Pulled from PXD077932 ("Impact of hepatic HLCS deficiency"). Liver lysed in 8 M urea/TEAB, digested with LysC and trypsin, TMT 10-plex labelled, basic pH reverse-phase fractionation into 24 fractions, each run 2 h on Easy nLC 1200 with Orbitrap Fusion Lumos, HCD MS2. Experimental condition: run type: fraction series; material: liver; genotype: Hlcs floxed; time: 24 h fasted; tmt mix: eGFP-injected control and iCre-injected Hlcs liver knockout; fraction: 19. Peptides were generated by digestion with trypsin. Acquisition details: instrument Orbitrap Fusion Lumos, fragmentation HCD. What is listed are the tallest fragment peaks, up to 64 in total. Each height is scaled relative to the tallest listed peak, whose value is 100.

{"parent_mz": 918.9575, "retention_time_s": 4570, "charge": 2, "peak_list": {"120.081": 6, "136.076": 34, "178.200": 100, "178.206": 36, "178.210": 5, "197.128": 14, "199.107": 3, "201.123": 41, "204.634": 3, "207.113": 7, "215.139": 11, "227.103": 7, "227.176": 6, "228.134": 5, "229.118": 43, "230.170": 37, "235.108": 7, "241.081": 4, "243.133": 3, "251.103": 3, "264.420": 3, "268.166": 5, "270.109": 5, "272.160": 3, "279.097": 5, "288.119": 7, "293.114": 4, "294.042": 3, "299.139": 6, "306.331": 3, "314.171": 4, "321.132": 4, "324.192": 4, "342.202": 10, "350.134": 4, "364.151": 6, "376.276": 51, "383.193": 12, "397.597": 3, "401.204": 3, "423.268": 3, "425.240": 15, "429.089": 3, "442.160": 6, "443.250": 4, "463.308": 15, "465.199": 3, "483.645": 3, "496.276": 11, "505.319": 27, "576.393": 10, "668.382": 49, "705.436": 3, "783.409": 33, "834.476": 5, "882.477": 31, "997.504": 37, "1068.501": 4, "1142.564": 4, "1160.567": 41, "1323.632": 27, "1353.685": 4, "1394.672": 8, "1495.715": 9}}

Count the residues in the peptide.
It has 13 residues.

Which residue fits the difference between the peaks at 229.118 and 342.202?
Observed difference: 113.084. Matching residue: leucine or isoleucine (L/I). Residue mass: 113.084.

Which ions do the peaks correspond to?
y1 376.276
y2 505.319
y3 668.382
y4 783.409
y5 882.477
y6 997.504
y7 1160.567
y8 1323.632
y9 1394.672
y10 1495.715
b2 229.118
b3 342.202
b4 443.250
y7-H2O 1142.564
b3-H2O 324.192
b4-H2O 425.240
b5-H2O 496.276
a2 201.123
internal LT-H2O 197.128
internal AY-CO 207.113
internal LT 215.139
internal LL 227.176
internal AY 235.108
internal YD-CO 251.103
internal YD 279.097
internal YE 293.114
internal YYD 442.160
immonium Y 136.076
cleaved tag 230.170

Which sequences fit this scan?
DLLTAYYDVDYEK[TMT6plex]
Posterior probability: 99%

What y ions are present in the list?
y1, y2, y3, y4, y5, y6, y7, y8, y9 and y10.

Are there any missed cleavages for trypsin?
Zero missed sites.

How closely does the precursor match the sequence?
Since the calculated m/z is 918.9589, the error works out to -1.5 ppm.